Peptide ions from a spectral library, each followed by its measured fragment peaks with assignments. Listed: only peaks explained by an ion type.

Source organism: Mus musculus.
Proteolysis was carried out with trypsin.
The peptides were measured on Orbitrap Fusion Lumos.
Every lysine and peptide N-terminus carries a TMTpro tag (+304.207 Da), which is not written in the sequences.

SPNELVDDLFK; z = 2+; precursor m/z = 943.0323
120.080/0.03 <immonium F>
212.102/0.05 <int(PN)>
305.214/0.32 <cleaved tag>
341.145/0.15 <int(PNE)>
364.251/0.19 <a1>
392.246/1.00 <b1>
451.319/0.64 <y1>
454.229/0.12 <int(PNEL)>
553.298/0.06 <int(PNELV)>
598.388/0.37 <y2>
603.341/0.12 <b3>
668.324/0.05 <int(PNELVD)>
704.391/0.08 <a4>
711.471/0.39 <y3>
714.376/0.02 <b4-H2O>
732.384/0.38 <b4>
817.473/0.08 <a5>
826.499/0.32 <y4>
845.468/0.34 <b5>
1040.593/0.24 <y6>
1059.562/0.25 <b7>
1153.675/0.11 <y7>
1156.581/0.03 <b8-H2O>
1174.588/0.49 <b8>
1259.675/0.03 <a9>
1282.718/0.07 <y8>
1287.673/0.19 <b9>
1396.760/0.03 <y9>
1406.748/0.03 <a10>
1434.741/0.11 <b10>
1493.813/0.29 <y10>
Certainty: secure, 99%

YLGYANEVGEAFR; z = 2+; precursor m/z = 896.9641
136.076/0.10 <immonium Y>
175.119/0.56 <y1>
305.160/0.18 <y2-NH3>
305.214/0.27 <cleaved tag>
393.224/0.45 <y3>
440.283/0.44 <a1>
468.277/1.00 <b1>
579.289/0.15 <y5>
581.359/0.29 <b2>
638.386/0.34 <b3>
678.357/0.53 <y6>
801.443/0.18 <b4>
872.484/0.17 <b5>
986.531/0.15 <b6>
992.476/0.24 <y9>
1115.558/0.28 <b7>
1155.539/0.27 <y10>
1212.562/0.86 <y11>
1325.648/0.73 <y12>
Certainty: secure, 99%

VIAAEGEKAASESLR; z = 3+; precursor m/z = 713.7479
175.118/0.66 <y1>
305.214/0.55 <cleaved tag>
375.235/0.44 <y3>
376.287/0.38 <a1>
404.282/1.00 <b1>
517.365/0.33 <b2>
588.405/0.28 <b3>
659.439/0.36 <b4>
662.344/0.27 <y6>
703.923/0.13 <b8²⁺>
733.383/0.33 <y7>
788.484/0.22 <b5>
974.547/0.19 <b7>
1351.748/0.50 <y10>
1480.775/0.14 <y11>
1551.825/0.27 <y12>
1622.870/0.48 <y13>
1735.949/0.66 <y14>
Certainty: secure, 99%

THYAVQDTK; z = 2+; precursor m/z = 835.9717
110.071/0.12 <immonium H>
301.129/0.16 <int(HY)>
305.214/0.52 <cleaved tag>
372.168/0.06 <int(HYA)>
378.267/0.17 <a1>
406.262/0.89 <b1>
438.750/0.06 <b5²⁺>
451.320/0.48 <y1>
471.237/0.08 <int(HYAV)>
515.327/0.36 <a2>
525.312/0.16 <b2-H2O>
543.321/0.90 <b2>
552.367/0.98 <y2>
667.394/0.39 <y3>
678.390/0.52 <a3>
706.384/0.85 <b3>
749.423/0.09 <a4>
777.423/1.00 <b4>
795.453/0.65 <y4>
848.496/0.16 <a5>
876.491/0.67 <b5>
894.521/0.42 <y5>
965.558/0.46 <y6>
1004.545/0.27 <b6>
1119.575/0.56 <b7>
1128.624/0.42 <y7>
1220.623/0.07 <b8>
1265.682/0.30 <y8>
Certainty: secure, 99%